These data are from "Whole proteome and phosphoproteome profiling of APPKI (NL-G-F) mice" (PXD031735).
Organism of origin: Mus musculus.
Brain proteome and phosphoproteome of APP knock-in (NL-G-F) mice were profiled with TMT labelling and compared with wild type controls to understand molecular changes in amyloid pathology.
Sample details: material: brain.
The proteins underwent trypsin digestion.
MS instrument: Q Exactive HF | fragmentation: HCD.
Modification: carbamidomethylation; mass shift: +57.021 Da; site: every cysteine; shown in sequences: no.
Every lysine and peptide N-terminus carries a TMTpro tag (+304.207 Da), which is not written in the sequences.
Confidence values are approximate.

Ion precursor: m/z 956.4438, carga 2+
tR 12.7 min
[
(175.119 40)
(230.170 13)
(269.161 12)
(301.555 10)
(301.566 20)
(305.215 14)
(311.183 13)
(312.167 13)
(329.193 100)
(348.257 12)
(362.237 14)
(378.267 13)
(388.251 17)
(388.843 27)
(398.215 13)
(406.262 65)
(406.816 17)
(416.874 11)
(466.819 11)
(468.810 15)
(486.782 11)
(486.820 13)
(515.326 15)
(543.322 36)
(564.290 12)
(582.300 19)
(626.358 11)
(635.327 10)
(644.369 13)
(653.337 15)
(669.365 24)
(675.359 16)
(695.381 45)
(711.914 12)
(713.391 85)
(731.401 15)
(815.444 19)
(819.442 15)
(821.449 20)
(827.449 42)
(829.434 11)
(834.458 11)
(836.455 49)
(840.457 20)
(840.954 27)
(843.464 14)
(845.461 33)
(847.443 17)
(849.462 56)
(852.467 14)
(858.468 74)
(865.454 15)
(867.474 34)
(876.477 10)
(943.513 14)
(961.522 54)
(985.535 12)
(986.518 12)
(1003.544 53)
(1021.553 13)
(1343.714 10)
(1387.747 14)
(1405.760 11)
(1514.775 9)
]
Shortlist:
* THTS[Phospho]PPRAPSS[Phospho]PGR (98%)
Chemical formula: C68[13C]7H125N23[15N]2O29P2
Cleavages seen: 5 of 13
Source protein: Hepatic and glial cell adhesion molecule (Hepacam, Q640R3)
Residues: 376-389
Taxon: Mus musculus
Observed mass: 1910.873 Da
Order not shown by the fragments: S4-S11, P12-G13
Ion assignments:
  175.119 y1
  305.215 cleaved tag
  311.183 y3-H2O
  312.167 y3-NH3
  329.193 y3
  378.267 a1
  398.215 y4-H3PO4
  406.262 b1
  515.326 a2
  543.322 b2
  582.300 y6-H3PO4
  626.358 b3-H2O
  644.369 b3
  653.337 y7-H3PO4
  713.391 b4-H3PO4
  1003.544 y10-H3PO4